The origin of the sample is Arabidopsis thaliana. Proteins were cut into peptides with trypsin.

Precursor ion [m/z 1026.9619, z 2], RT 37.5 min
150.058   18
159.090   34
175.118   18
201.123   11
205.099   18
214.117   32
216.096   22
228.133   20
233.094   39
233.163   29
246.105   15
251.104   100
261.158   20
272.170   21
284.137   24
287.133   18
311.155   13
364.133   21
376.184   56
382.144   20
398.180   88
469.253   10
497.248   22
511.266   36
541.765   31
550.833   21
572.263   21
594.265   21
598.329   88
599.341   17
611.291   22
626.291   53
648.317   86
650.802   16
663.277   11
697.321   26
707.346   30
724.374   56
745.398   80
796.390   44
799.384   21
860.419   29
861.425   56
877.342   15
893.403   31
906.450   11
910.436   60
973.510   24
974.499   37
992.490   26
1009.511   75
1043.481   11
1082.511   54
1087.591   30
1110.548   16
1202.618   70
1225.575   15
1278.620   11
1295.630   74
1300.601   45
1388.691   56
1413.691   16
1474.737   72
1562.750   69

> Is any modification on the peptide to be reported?
No, there is none to report.

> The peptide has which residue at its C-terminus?
Methionine, i.e. M.

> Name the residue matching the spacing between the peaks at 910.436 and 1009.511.
The two peaks differ by 99.075; this matches valine (V), residue mass 99.068.

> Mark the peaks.
150.058 (y1 +M) | 251.104 (y2 +T) | 382.144 (y3 +M) | 214.117 (b2 +VN) | 497.248 (b4 +PW) | 611.291 (b5 +N) | 724.374 (b6 +I) | 910.436 (b8 +DA) | 1009.511 (b9 +V) | 1110.548 (b10 +T) | 1295.630 (b12 +NA) | 233.094 (y2-H2O) | 364.133 (y3-H2O) | 594.265 (b5-NH3) | 707.346 (b6-NH3) | 893.403 (b8-NH3) | 469.253 (a4) | 246.105 (int. SSA) | 287.133 (int. TNA) | 398.180 (int. NPW) | 511.266 (int. PWNI) | 626.291 (int. PWNID) | 159.090 (Imm-W)

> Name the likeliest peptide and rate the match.
VNPWNIDAVTNAMSSAMTM, 99%

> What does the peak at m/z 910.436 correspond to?
The peak at m/z 910.436 comes from b8, that is, the first 8 residues (VNPWNIDA), charge 1+.